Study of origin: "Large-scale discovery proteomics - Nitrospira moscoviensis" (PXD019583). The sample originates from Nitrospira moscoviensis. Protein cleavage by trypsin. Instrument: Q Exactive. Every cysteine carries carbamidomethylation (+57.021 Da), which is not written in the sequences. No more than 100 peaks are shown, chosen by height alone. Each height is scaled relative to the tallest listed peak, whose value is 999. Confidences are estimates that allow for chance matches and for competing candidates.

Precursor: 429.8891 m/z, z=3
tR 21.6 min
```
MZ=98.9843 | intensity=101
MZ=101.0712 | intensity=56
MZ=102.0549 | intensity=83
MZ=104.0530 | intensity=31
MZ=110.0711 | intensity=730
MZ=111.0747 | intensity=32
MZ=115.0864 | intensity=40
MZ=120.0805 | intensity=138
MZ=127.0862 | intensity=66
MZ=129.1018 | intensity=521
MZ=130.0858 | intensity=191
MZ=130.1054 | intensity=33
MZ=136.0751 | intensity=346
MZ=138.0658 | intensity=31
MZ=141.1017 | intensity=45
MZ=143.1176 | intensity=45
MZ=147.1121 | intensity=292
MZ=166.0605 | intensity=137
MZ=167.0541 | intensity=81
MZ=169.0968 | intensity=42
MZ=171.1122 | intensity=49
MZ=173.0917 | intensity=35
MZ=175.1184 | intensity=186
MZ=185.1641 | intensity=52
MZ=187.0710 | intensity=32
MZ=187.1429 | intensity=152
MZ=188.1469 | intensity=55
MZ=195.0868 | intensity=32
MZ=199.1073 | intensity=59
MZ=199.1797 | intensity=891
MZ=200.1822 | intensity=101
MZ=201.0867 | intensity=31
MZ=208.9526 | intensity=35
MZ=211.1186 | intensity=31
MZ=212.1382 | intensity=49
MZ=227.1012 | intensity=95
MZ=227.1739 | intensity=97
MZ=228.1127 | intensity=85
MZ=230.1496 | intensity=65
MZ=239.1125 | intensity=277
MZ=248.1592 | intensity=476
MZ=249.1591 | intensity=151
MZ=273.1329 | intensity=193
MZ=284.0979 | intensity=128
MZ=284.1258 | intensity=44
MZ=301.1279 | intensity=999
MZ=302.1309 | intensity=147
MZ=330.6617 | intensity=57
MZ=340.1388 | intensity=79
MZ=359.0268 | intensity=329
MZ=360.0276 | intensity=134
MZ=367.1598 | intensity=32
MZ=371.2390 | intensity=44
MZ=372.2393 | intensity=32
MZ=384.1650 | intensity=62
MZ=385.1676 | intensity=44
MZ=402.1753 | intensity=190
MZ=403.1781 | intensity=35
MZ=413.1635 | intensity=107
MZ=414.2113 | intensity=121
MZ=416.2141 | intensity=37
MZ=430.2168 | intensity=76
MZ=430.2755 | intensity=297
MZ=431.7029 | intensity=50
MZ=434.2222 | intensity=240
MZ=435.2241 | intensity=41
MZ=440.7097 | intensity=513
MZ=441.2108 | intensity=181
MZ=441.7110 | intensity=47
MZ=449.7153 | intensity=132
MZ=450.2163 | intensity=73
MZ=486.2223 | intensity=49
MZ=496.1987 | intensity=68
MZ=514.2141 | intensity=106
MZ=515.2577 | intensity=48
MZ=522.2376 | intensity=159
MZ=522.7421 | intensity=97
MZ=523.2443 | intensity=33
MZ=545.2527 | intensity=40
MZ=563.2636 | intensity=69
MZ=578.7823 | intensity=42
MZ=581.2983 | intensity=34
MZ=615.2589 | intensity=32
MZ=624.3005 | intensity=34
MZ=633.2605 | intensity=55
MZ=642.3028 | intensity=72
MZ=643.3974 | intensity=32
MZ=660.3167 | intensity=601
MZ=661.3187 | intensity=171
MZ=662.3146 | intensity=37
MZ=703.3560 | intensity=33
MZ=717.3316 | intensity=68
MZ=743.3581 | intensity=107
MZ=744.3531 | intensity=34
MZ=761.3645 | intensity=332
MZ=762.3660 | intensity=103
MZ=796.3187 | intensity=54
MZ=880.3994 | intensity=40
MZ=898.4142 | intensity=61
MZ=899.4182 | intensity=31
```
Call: LIYHTPEGETK
Conf.: 0.99
Mods: none
Monoisotopic mass: 1286.6507 Da
Precursor mass error: -4.0 ppm
Explained intensity: 74%
Cleavages seen: 8 of 10
Taxon: Nitrospira moscoviensis
Fragment ions:
- imm(E), 102.0549
- imm(H), 110.0711
- imm(H) 13C, 111.0747
- y1-H2O+, 129.1018
- y1-NH3+, 130.0858
- y1-H2O+ 13C, 130.1054
- imm(Y), 136.0751
- y1+, 147.1121
- int. TP-CO, 171.1122
- int. EG, 187.0710
- int. TP, 199.1073
- a2+, 199.1797
- a2+ 13C, 200.1822
- int. HT-CO, 211.1186
- int. PE, 227.1012
- b2+, 227.1739
- y2-H2O+, 230.1496
- int. HT, 239.1125
- y2+, 248.1592
- y5-H2O++, 273.1329
- int. YH, 301.1279
- int. YH 13C, 302.1309
- y6++, 330.6617
- int. YHT-H2O, 384.1650
- int. TPEG, 385.1676
- int. YHT, 402.1753
- int. YHT 13C, 403.1781
- int. PEGE, 413.1635
- int. IYH, 414.2113
- y4-H2O+, 416.2141
- y4+, 434.2222
- y4+ 13C, 435.2241
- y8-H2O++, 440.7097
- y8-H2O++ 13C, 441.2108
- y8-H2O++ 13C2, 441.7110
- y8++, 449.7153
- y8++ 13C, 450.2163
- int. PEGET, 514.2141
- int. IYHT, 515.2577
- y9-H2O++, 522.2376
- y9-H2O++ 13C, 522.7421
- y9-H2O++ 13C2, 523.2443
- y5-H2O+, 545.2527
- y5+, 563.2636
- y10-H2O++, 578.7823
- y6-H2O+, 642.3028
- y6+, 660.3167
- y6+ 13C, 661.3187
- y7-H2O+, 743.3581
- y7+, 761.3645
- y7+ 13C, 762.3660
- y8+, 898.4142
- y8+ 13C, 899.4182